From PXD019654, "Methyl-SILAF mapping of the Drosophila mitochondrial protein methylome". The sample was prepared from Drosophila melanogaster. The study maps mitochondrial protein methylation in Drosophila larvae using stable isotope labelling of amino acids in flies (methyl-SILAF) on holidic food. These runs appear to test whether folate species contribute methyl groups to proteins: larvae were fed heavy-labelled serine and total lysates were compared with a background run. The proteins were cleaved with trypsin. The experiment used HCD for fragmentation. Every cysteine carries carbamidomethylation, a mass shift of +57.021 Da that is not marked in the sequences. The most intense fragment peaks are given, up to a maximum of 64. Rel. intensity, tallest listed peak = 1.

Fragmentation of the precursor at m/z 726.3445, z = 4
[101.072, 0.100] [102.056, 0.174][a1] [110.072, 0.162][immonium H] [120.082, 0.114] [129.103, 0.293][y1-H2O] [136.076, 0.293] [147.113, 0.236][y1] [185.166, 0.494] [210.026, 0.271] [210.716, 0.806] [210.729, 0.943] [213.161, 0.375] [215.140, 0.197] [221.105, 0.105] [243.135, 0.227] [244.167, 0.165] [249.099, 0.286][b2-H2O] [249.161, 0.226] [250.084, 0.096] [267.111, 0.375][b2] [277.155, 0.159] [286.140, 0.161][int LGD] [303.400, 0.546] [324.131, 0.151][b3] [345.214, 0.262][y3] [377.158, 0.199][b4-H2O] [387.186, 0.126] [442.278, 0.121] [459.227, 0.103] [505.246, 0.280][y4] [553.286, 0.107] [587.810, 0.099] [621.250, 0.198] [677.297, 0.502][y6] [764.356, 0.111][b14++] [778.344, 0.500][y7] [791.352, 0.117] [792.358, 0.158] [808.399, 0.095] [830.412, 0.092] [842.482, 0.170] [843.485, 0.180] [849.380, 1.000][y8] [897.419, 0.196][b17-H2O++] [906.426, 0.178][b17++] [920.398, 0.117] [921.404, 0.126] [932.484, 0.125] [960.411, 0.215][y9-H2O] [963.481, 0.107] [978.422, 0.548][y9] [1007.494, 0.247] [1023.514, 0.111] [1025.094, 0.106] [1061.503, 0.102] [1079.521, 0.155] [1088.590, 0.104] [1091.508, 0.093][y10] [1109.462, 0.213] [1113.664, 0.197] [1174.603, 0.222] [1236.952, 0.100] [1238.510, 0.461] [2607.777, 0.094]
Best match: EHGAPVDENRHLGDLGNIEATGDCPTK
Probability: 90%
Other contenders: nothing close
Modified residues: only the fixed ones; Molecular formula: C119H188N38O45S; Share of listed intensity explained: 39%; Protein's organism: Drosophila melanogaster; Observed mass: 2901.349 Da